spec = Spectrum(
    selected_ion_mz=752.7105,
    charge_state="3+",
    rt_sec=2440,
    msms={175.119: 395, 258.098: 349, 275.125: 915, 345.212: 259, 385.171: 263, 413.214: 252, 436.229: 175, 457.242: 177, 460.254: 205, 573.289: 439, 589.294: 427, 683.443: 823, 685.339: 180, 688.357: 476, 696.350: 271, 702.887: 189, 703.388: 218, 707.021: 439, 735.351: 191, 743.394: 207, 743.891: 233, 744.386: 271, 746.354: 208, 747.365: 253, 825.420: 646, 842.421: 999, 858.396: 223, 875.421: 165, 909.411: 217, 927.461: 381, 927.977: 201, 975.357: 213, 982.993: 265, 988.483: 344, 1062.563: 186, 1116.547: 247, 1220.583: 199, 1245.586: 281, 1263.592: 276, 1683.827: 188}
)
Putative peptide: HHQGIPLEVEQYHVETSPR
Probability: 99%
PTMs: none; Monoisotopic mass: 2255.1083 Da; Error: +0.6 ppm; Share of listed intensity explained: 54%; Order taken from the database: Q3-I5, P6-V9, T16-P18
Identified fragments:
mz,ion
175.12,y1+
275.13,b2+
385.17,b3-H2O+
413.21,y7++
436.23,internal HQGI
460.25,y4+
573.29,b5+
589.29,y5+
688.36,y6+
707.02,y18+++
825.42,y7+
842.42,y14++
982.99,y17-NH3++
988.48,y8+
1116.55,y9+
1245.59,y10+
1683.83,y14+

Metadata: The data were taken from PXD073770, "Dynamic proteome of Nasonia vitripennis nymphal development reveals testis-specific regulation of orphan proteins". This sample is of Nasonia vitripennis origin. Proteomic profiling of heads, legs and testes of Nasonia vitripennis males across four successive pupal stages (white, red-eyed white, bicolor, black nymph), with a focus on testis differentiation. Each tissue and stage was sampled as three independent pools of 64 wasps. Enzyme: trypsin. Measurements were performed with Q Exactive HF as the instrument.